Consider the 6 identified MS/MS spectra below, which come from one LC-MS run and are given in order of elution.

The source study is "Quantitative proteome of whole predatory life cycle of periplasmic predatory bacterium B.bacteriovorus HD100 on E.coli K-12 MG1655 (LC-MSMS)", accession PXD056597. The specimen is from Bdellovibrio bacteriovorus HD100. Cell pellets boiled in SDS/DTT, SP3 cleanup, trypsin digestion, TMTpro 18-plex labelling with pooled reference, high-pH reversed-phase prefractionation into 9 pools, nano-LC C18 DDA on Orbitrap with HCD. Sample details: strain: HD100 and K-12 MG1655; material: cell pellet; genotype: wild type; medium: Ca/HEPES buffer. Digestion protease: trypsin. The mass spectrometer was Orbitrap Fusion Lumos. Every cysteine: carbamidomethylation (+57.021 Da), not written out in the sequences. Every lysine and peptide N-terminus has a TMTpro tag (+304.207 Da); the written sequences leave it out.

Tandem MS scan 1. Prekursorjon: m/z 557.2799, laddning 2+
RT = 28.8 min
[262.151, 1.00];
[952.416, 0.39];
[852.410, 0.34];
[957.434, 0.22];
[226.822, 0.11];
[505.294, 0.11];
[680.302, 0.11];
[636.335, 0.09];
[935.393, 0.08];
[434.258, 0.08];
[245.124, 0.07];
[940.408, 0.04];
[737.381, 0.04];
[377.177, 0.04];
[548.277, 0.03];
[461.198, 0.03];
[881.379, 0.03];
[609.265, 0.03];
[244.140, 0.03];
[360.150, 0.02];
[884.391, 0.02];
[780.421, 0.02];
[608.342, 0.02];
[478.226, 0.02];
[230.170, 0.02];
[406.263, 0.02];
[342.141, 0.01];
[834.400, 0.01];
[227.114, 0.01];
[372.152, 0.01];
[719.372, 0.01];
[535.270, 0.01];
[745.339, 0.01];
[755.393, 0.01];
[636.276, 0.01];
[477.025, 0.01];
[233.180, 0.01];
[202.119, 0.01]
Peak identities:
262.151 y2 +SR
377.177 y3 +D
478.226 y4 +T
609.265 y5 +M
680.302 y6 +A
434.258 b1 +E
505.294 b2 +A
636.335 b3 +M
737.381 b4 +T
852.410 b5 +D
244.140 y2-18
245.124 y2-17
360.150 y3-17
461.198 y4-17
719.372 b4-18
834.400 b5-18
406.263 a1
608.342 a3
548.277 parent-18^2
Interpretation: EAMTDSR (almost certain)
Mods: only the fixed ones; Formula: C38[13C]7H77N11[15N]2O17S; Theoretical neutral mass: 1112.5457 Da; Intensity explained: 66%; Source protein: Uncharacterized protein (Bd0273, Q6MR28); Protein positions: 221-227; Neutral mass: 1112.545 Da; Residues whose order the peaks leave open: S6-R7

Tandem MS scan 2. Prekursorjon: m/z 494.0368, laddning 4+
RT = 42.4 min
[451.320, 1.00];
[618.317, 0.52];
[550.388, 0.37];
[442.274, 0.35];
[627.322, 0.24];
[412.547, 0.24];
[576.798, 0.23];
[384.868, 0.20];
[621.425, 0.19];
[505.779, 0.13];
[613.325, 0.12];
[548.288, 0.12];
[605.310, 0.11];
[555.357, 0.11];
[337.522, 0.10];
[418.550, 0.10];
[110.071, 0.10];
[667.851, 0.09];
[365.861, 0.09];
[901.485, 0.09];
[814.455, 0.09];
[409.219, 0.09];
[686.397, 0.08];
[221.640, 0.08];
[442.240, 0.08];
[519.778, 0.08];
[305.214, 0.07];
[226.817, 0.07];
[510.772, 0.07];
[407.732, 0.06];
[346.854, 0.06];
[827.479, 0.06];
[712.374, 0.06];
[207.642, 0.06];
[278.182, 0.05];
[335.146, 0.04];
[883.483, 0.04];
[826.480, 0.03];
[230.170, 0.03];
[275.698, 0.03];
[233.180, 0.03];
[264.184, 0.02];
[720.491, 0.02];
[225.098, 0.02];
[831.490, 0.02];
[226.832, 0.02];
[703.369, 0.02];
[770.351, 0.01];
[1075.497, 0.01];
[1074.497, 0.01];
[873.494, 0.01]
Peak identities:
451.320 y1 +K
550.388 y2 +V
275.698 y2^2
621.425 y3 +A
720.491 y4 +V
442.274 b1 +H
221.640 b1^2
555.357 b2 +I
278.182 b2^2
686.397 b3 +M
814.455 b4 +Q
407.732 b4^2
901.485 b5 +S
519.778 b6^2 +H
346.854 b6^3
548.288 b7^2 +G
365.861 b7^3
576.798 b8^2 +G
384.868 b8^3
627.322 b9^2 +T
418.550 b9^3
712.374 b11^2 +VA
883.483 b5-18
442.240 b5-18^2
510.772 b6-18^2
618.317 b9-18^2
667.851 b10-18^2
703.369 b11-18^2
873.494 a5
225.098 int(SH)
110.071 H immonium
305.214 cleaved tag
Interpretation: HIMQSHGGTVAVK (almost certain)
Mods: only the fixed ones; Formula: C74[13C]14H147N21[15N]4O23S; Theoretical neutral mass: 1972.1173 Da; Intensity explained: 80%; Source protein: histidine kinase (phoR, Q6MP47); Protein positions: 448-460; Neutral mass: 1972.118 Da; Residues whose order the peaks leave open: none

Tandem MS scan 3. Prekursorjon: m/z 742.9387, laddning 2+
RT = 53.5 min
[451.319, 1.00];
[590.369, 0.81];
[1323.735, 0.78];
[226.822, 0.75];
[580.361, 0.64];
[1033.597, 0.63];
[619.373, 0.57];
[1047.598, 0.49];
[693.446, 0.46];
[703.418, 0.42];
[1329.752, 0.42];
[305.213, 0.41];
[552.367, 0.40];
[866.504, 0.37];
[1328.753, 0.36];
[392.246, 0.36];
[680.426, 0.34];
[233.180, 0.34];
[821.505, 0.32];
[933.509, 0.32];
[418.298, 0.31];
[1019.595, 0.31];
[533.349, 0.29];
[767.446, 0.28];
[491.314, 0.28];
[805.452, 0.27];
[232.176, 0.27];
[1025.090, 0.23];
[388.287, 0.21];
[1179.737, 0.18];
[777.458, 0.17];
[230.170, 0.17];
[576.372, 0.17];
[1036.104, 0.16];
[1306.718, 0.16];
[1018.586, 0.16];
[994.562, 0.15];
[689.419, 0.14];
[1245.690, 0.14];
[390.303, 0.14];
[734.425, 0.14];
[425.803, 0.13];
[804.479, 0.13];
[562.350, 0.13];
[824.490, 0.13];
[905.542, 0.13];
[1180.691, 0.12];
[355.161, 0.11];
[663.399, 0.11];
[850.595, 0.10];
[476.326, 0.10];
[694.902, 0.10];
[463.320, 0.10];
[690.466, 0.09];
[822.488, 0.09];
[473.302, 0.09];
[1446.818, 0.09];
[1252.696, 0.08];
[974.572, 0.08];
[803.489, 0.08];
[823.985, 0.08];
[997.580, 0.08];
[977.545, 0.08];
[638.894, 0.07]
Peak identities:
451.319 y1 +K
552.367 y2 +T
680.426 y3 +Q
866.504 y4 +W
994.562 y5 +Q
392.246 b1 +S
491.314 b2 +V
619.373 b3 +Q
805.452 b4 +W
933.509 b5 +Q
663.399 y3-17
977.545 y5-17
473.302 b2-18
463.320 a2
777.458 a4
734.425 parent-17^2
305.213 cleaved tag
Interpretation: SVQWQTK (almost certain)
Mods: only the fixed ones; Formula: C55[13C]14H111N13[15N]4O18; Theoretical neutral mass: 1483.8644 Da; Intensity explained: 31%; Source protein: Haem-binding uptake Tiki superfamily ChaN domain-containing protein (Bd2106, Q6MLA7); Protein positions: 153-159; Neutral mass: 1483.863 Da; Residues whose order the peaks leave open: none
Another precursor seems to contribute: LKTNNPEQLEK, charge 3, m/z 742.78; its peaks: y2 580.361, y3 693.446, y4 821.505, b2 850.595, y6 1047.598, b5 1179.737

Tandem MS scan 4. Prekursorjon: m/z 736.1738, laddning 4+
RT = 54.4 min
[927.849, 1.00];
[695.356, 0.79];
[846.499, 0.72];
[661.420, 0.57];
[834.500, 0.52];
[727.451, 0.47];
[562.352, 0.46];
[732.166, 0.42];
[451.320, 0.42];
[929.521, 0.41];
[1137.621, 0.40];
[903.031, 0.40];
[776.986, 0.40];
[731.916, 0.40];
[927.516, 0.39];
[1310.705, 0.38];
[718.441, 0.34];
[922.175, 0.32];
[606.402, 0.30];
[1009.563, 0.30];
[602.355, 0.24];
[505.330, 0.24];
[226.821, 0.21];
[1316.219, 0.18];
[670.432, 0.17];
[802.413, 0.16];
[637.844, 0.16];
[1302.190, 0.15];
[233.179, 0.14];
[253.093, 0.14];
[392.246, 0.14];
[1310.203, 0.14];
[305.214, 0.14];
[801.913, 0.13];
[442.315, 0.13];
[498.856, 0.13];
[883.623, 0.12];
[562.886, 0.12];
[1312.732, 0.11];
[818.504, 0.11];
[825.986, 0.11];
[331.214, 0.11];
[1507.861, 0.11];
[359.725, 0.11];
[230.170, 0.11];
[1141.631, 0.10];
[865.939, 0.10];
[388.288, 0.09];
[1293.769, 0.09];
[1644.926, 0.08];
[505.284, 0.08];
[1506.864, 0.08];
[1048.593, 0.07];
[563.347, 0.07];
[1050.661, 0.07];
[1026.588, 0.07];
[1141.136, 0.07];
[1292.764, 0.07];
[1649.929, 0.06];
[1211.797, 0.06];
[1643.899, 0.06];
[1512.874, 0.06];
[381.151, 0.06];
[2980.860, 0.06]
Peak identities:
451.320 y1 +K
883.623 y2 +K
442.315 y2^2
498.856 y3^2 +L
562.886 y4^2 +Q
1211.797 y5 +S
606.402 y5^2
670.432 y6^2 +Q
727.451 y7^2 +N
776.986 y8^2 +V
834.500 y9^2 +D
903.031 y10^2 +H
602.355 y10^3
1048.593 y12^2 +YQ
1141.136 y14^2 +GQ
392.246 b1 +S
505.330 b2 +I
562.352 b3 +G
661.420 b4 +V
718.441 b5 +G
846.499 b6 +Q
1009.563 b7 +Y
1137.621 b8 +Q
637.844 b9^2 +H
695.356 b10^2 +D
801.913 b12^2 +VN
865.939 b13^2 +Q
825.986 y9-17^2
818.504 a6
731.916 parent-17^4
253.093 int(HD)
381.151 int(QHD)
305.214 cleaved tag
732.166 parent-17^4+i
802.413 b12^2+i
1141.631 y14^2+i
Interpretation: SIGVGQYQHDVNQSQLKK (almost certain)
Mods: only the fixed ones; Formula: C111[13C]21H216N30[15N]6O38; Theoretical neutral mass: 2940.6603 Da; Intensity explained: 67%; Source protein: S1 motif domain-containing protein (Bd0954, Q6MPA5); Protein positions: 464-481; Neutral mass: 2940.666 Da; Residues whose order the peaks leave open: none

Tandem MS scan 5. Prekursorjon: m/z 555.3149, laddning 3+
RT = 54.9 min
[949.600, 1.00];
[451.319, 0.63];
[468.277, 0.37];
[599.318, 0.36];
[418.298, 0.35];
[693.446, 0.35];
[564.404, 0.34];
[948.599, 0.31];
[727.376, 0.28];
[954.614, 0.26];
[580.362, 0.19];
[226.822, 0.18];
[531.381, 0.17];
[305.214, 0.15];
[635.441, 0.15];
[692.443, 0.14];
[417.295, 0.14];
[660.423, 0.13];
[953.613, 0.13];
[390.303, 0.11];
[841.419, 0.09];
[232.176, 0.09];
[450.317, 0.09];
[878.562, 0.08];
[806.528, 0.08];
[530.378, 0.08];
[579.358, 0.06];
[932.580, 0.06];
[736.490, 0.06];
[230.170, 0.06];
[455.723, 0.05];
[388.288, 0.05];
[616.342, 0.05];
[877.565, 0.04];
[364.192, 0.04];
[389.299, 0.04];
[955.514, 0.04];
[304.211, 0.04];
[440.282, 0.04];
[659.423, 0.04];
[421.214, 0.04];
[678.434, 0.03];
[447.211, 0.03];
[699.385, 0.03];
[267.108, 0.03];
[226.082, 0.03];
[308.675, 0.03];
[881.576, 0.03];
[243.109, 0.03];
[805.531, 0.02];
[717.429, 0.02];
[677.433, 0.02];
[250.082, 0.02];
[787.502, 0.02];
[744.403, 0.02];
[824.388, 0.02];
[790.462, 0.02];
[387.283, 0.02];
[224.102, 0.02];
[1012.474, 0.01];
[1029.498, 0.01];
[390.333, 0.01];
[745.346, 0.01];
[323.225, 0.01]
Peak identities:
451.319 y1 +K
564.404 y2 +L
635.441 y3 +A
736.490 y4 +T
468.277 b1 +Y
599.318 b2 +M
727.376 b3 +Q
841.419 b4 +N
1029.498 b6 +ST
824.388 b4-17
1012.474 b6-17
440.282 a1
699.385 a3
305.214 cleaved tag
Interpretation: YMQNSTALK (almost certain)
Mods: only the fixed ones; Formula: C61[13C]14H124N14[15N]4O21S; Theoretical neutral mass: 1662.9260 Da; Intensity explained: 34%; Source protein: FecR protein domain-containing protein (Bd1118, Q6MNW2); Protein positions: 547-555; Neutral mass: 1662.923 Da; Residues whose order the peaks leave open: none

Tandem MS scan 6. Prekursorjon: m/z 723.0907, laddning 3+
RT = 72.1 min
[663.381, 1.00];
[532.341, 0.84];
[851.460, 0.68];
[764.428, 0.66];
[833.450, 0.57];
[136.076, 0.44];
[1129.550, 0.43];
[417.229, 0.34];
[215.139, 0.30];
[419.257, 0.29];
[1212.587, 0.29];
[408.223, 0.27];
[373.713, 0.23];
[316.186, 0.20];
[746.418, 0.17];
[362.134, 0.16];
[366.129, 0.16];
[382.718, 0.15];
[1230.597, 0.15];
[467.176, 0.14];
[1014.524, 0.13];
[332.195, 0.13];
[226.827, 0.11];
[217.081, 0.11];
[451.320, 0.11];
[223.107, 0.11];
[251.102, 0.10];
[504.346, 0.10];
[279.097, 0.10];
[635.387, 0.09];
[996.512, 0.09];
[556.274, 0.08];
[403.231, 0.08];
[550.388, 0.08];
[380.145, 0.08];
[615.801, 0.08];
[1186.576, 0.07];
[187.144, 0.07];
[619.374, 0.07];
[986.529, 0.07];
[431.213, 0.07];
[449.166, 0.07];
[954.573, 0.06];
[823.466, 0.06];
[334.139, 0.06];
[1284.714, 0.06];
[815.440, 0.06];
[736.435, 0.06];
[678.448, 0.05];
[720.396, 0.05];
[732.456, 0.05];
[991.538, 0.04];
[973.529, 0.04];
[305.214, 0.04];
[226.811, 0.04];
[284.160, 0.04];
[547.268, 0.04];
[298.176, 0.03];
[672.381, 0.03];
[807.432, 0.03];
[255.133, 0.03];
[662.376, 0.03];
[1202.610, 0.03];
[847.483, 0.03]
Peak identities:
451.320 y1 +K
550.388 y2 +V
678.448 y3 +Q
419.257 b1 +N
619.374 b3 +SL
732.456 b4 +I
847.483 b5 +D
991.538 b7 +GS
973.529 b7-18
305.214 cleaved tag
Interpretation: NSLIDGSVTGQLQVK (highly likely)
Mods: only the fixed ones; Formula: C82[13C]14H165N21[15N]4O30; Theoretical neutral mass: 2166.2505 Da; Intensity explained: 8%; Source protein: Translocation and assembly module TamB C-terminal domain-containing protein (Bd2494, Q6MKB2); Protein positions: 1080-1094; Neutral mass: 2166.250 Da; Residues whose order the peaks leave open: S2-L3, G6-S7, V8-L12